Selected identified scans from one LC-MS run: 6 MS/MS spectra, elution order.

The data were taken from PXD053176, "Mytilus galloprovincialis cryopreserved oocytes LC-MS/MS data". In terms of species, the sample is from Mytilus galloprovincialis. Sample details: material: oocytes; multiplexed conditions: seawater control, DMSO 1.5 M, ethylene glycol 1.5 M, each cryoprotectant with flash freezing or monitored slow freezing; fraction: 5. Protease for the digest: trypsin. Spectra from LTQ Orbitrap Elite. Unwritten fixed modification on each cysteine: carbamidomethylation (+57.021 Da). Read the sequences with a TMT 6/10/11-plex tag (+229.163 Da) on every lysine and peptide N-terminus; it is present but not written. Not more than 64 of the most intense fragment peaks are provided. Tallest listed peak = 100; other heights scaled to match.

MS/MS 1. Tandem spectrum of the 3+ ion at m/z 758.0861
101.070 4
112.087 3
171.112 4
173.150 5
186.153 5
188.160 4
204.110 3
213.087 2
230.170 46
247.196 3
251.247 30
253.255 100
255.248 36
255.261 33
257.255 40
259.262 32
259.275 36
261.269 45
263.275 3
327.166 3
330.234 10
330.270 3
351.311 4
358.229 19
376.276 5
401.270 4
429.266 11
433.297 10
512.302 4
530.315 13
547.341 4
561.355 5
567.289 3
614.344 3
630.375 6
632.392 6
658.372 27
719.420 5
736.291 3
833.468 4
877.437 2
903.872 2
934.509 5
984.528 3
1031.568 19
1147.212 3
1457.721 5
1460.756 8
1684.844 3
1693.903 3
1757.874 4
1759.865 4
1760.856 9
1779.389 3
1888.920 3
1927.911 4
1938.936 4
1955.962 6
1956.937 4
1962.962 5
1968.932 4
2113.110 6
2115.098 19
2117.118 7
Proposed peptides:
1. QATQPTQTRPTNSAQGK (confidence 99%)
Calculated mass: 2271.2337 Da
Error: +1.2 ppm
Marked peaks:
101.070 4 immonium Q
112.087 3 immonium R-NH3
171.112 4 ?
173.150 5 ?
186.153 5 ?
188.160 4 ?
204.110 3 ?
213.087 2 ?
230.170 46 cleaved tag
247.196 3 ?
251.247 30 ?
253.255 100 ?
255.248 36 ?
255.261 33 ?
257.255 40 ?
259.262 32 ?
259.275 36 ?
261.269 45 ?
263.275 3 ?
327.166 3 internal TQP
330.234 10 a1
330.270 3 ?
351.311 4 ?
358.229 19 b1
376.276 5 y1
401.270 4 a2
429.266 11 b2
433.297 10 y2
512.302 4 b3-H2O
530.315 13 b3
547.341 4 ?
561.355 5 y3
567.289 3 ?
614.344 3 ?
630.375 6 a4
632.392 6 y4
658.372 27 b4
719.420 5 y5
736.291 3 ?
833.468 4 y6
877.437 2 ?
903.872 2 ?
934.509 5 y7
984.528 3 b7
1031.568 19 y8
1147.212 3 ?
1457.721 5 ?
1460.756 8 ?
1684.844 3 ?
1693.903 3 ?
1757.874 4 ?
1759.865 4 ?
1760.856 9 ?
1779.389 3 ?
1888.920 3 ?
1927.911 4 ?
1938.936 4 ?
1955.962 6 ?
1956.937 4 ?
1962.962 5 ?
1968.932 4 ?
2113.110 6 ?
2115.098 19 ?
2117.118 7 ?

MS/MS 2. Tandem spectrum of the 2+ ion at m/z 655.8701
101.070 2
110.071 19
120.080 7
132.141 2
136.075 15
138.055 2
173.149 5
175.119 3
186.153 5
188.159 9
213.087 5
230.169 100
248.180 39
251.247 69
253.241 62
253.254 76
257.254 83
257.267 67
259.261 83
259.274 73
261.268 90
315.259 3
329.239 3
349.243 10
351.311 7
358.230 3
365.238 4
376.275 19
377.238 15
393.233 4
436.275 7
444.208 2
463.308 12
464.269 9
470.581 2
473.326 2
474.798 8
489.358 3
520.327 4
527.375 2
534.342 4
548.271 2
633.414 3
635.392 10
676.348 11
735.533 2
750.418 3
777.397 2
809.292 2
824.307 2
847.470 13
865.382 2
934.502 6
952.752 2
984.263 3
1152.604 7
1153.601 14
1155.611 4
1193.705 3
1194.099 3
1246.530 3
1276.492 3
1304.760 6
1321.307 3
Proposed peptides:
1. FSPDTASK (confidence 90%)
Calculated mass: 1309.7284 Da
Error: -2.1 ppm
Marked peaks:
101.070 2 ?
110.071 19 ?
120.080 7 immonium F
132.141 2 ?
136.075 15 ?
138.055 2 ?
173.149 5 ?
175.119 3 ?
186.153 5 ?
188.159 9 ?
213.087 5 ?
230.169 100 cleaved tag
248.180 39 ?
251.247 69 ?
253.241 62 ?
253.254 76 ?
257.254 83 ?
257.267 67 ?
259.261 83 ?
259.274 73 ?
261.268 90 ?
315.259 3 ?
329.239 3 ?
349.243 10 a1
351.311 7 ?
358.230 3 ?
365.238 4 ?
376.275 19 y1
377.238 15 b1
393.233 4 ?
436.275 7 a2
444.208 2 ?
463.308 12 y2
464.269 9 b2
470.581 2 ?
473.326 2 ?
474.798 8 ?
489.358 3 ?
520.327 4 ?
527.375 2 ?
534.342 4 y3
548.271 2 ?
633.414 3 ?
635.392 10 y4
676.348 11 b4
735.533 2 ?
750.418 3 y5
777.397 2 b5
809.292 2 ?
824.307 2 ?
847.470 13 y6
865.382 2 ?
934.502 6 y7
952.752 2 ?
984.263 3 ?
1152.604 7 ?
1153.601 14 ?
1155.611 4 ?
1193.705 3 ?
1194.099 3 ?
1246.530 3 ?
1276.492 3 ?
1304.760 6 ?
1321.307 3 ?

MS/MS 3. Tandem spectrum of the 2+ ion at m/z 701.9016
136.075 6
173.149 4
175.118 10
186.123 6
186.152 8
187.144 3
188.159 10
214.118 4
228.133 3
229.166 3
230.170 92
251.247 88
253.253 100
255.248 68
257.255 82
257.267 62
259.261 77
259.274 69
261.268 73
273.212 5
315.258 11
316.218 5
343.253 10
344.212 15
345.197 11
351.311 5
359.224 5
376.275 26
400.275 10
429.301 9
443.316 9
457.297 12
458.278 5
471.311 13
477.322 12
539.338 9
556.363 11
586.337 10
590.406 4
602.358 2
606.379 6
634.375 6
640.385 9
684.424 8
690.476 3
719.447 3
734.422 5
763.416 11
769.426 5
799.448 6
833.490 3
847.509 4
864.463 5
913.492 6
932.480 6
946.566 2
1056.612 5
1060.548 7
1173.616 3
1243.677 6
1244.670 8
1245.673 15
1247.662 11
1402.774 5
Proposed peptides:
1. LGAYETYK (confidence 90%)
Calculated mass: 1401.7910 Da
Error: -1.6 ppm
Marked peaks:
136.075 6 immonium Y
173.149 4 ?
175.118 10 ?
186.123 6 ?
186.152 8 ?
187.144 3 ?
188.159 10 ?
214.118 4 ?
228.133 3 ?
229.166 3 ?
230.170 92 cleaved tag
251.247 88 ?
253.253 100 ?
255.248 68 ?
257.255 82 ?
257.267 62 ?
259.261 77 ?
259.274 69 ?
261.268 73 ?
273.212 5 ?
315.258 11 a1
316.218 5 ?
343.253 10 b1
344.212 15 ?
345.197 11 ?
351.311 5 ?
359.224 5 ?
376.275 26 y1
400.275 10 b2
429.301 9 ?
443.316 9 a3
457.297 12 ?
458.278 5 ?
471.311 13 b3
477.322 12 ?
539.338 9 y2
556.363 11 ?
586.337 10 ?
590.406 4 ?
602.358 2 ?
606.379 6 a4
634.375 6 b4
640.385 9 y3
684.424 8 ?
690.476 3 ?
719.447 3 ?
734.422 5 ?
763.416 11 b5
769.426 5 y4
799.448 6 ?
833.490 3 ?
847.509 4 ?
864.463 5 b6
913.492 6 ?
932.480 6 ?
946.566 2 ?
1056.612 5 ?
1060.548 7 y7
1173.616 3 ?
1243.677 6 ?
1244.670 8 ?
1245.673 15 ?
1247.662 11 ?
1402.774 5 ?
Likely also present: DLQNVNVTLR (2+), giving 175.118 y1, 458.278 b2, 586.337 b3, 602.358 y5, 799.448 b5, 913.492 b6, 1056.612 y9

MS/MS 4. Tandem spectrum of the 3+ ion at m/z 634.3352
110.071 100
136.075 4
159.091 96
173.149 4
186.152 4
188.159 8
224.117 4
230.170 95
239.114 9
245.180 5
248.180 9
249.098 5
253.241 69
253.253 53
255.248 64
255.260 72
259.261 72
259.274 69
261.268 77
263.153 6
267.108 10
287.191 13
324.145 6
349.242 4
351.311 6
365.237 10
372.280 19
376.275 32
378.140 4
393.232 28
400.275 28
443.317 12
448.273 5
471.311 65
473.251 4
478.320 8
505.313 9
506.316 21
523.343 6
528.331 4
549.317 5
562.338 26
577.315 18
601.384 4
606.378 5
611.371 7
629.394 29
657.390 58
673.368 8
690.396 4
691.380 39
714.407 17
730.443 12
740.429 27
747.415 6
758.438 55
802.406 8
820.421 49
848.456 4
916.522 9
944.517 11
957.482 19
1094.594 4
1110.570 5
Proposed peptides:
1. GIAWTWHEEGEK (confidence 99%)
Calculated mass: 1899.9885 Da
Error: -2.5 ppm
Marked peaks:
110.071 100 immonium H
136.075 4 ?
159.091 96 immonium W
173.149 4 ?
186.152 4 ?
188.159 8 ?
224.117 4 ?
230.170 95 cleaved tag
239.114 9 internal HE-CO
245.180 5 ?
248.180 9 ?
249.098 5 internal HE-H2O
253.241 69 ?
253.253 53 ?
255.248 64 ?
255.260 72 ?
259.261 72 ?
259.274 69 ?
261.268 77 ?
263.153 6 ?
267.108 10 internal HE
287.191 13 b1
324.145 6 internal WH
349.242 4 ?
351.311 6 ?
365.237 10 ?
372.280 19 a2
376.275 32 y1
378.140 4 ?
393.232 28 ?
400.275 28 b2
443.317 12 a3
448.273 5 ?
471.311 65 b3
473.251 4 ?
478.320 8 ?
505.313 9 y2
506.316 21 ?
523.343 6 ?
528.331 4 ?
549.317 5 ?
562.338 26 y3
577.315 18 ?
601.384 4 ?
606.378 5 ?
611.371 7 ?
629.394 29 a4
657.390 58 b4
673.368 8 y4-H2O
690.396 4 ?
691.380 39 y4
714.407 17 ?
730.443 12 a5
740.429 27 b5-H2O
747.415 6 ?
758.438 55 b5
802.406 8 y5-H2O
820.421 49 y5
848.456 4 ?
916.522 9 a6
944.517 11 b6
957.482 19 y6
1094.594 4 ?
1110.570 5 ?

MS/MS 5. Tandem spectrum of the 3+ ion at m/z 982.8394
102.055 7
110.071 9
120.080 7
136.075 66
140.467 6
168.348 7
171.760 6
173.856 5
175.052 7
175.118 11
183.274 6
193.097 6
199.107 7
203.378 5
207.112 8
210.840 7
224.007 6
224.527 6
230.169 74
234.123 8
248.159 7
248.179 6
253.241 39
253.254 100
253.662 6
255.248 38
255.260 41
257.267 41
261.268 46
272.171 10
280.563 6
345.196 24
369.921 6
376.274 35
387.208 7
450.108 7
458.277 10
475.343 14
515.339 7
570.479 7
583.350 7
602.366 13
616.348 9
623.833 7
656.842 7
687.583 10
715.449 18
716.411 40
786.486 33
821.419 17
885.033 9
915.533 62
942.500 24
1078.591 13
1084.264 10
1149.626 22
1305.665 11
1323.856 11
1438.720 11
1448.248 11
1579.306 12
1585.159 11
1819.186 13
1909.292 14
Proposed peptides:
1. IATSLAEYAYSTGAAAAYPEPENK (confidence 90%)
Calculated mass: 2945.5064 Da
Error: -3.4 ppm
Marked peaks:
102.055 7 immonium E
110.071 9 ?
120.080 7 ?
136.075 66 immonium Y
140.467 6 ?
168.348 7 ?
171.760 6 ?
173.856 5 ?
175.052 7 ?
175.118 11 ?
183.274 6 ?
193.097 6 ?
199.107 7 ?
203.378 5 ?
207.112 8 ?
210.840 7 ?
224.007 6 ?
224.527 6 ?
230.169 74 cleaved tag
234.123 8 ?
248.159 7 ?
248.179 6 ?
253.241 39 ?
253.254 100 ?
253.662 6 ?
255.248 38 ?
255.260 41 ?
257.267 41 ?
261.268 46 ?
272.171 10 ?
280.563 6 ?
345.196 24 ?
369.921 6 ?
376.274 35 y1
387.208 7 ?
450.108 7 ?
458.277 10 ?
475.343 14 ?
515.339 7 b3
570.479 7 ?
583.350 7 ?
602.366 13 b4
616.348 9 ?
623.833 7 ?
656.842 7 ?
687.583 10 ?
715.449 18 b5
716.411 40 y4
786.486 33 b6
821.419 17 ?
885.033 9 ?
915.533 62 b7
942.500 24 y6
1078.591 13 b8
1084.264 10 ?
1149.626 22 b9
1305.665 11 ?
1323.856 11 ?
1438.720 11 ?
1448.248 11 ?
1579.306 12 ?
1585.159 11 ?
1819.186 13 ?
1909.292 14 ?

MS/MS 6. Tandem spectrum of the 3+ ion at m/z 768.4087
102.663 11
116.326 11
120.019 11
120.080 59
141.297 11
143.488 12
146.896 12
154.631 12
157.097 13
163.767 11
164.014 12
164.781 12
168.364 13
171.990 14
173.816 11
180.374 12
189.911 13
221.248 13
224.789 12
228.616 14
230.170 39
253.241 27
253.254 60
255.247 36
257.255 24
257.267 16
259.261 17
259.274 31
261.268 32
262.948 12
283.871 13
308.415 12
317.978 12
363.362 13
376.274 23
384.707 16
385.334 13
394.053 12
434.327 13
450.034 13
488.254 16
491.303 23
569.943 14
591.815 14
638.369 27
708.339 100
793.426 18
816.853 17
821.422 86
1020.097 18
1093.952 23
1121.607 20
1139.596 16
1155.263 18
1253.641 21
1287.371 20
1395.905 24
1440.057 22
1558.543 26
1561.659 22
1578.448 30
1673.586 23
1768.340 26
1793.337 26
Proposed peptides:
1. EEYGIFLTPSGELFDK (confidence 90%)
Calculated mass: 2302.2139 Da
Error: -4.2 ppm
Marked peaks:
102.663 11 ?
116.326 11 ?
120.019 11 ?
120.080 59 immonium F
141.297 11 ?
143.488 12 ?
146.896 12 ?
154.631 12 ?
157.097 13 ?
163.767 11 ?
164.014 12 ?
164.781 12 ?
168.364 13 ?
171.990 14 ?
173.816 11 ?
180.374 12 ?
189.911 13 ?
221.248 13 ?
224.789 12 ?
228.616 14 ?
230.170 39 cleaved tag
253.241 27 ?
253.254 60 ?
255.247 36 ?
257.255 24 ?
257.267 16 ?
259.261 17 ?
259.274 31 ?
261.268 32 ?
262.948 12 ?
283.871 13 ?
308.415 12 ?
317.978 12 ?
363.362 13 ?
376.274 23 y1
384.707 16 ?
385.334 13 ?
394.053 12 ?
434.327 13 ?
450.034 13 ?
488.254 16 b2
491.303 23 y2
569.943 14 ?
591.815 14 ?
638.369 27 y3
708.339 100 b4
793.426 18 a5
816.853 17 ?
821.422 86 b5
1020.097 18 ?
1093.952 23 ?
1121.607 20 y8
1139.596 16 ?
1155.263 18 ?
1253.641 21 ?
1287.371 20 ?
1395.905 24 ?
1440.057 22 ?
1558.543 26 ?
1561.659 22 ?
1578.448 30 ?
1673.586 23 ?
1768.340 26 ?
1793.337 26 ?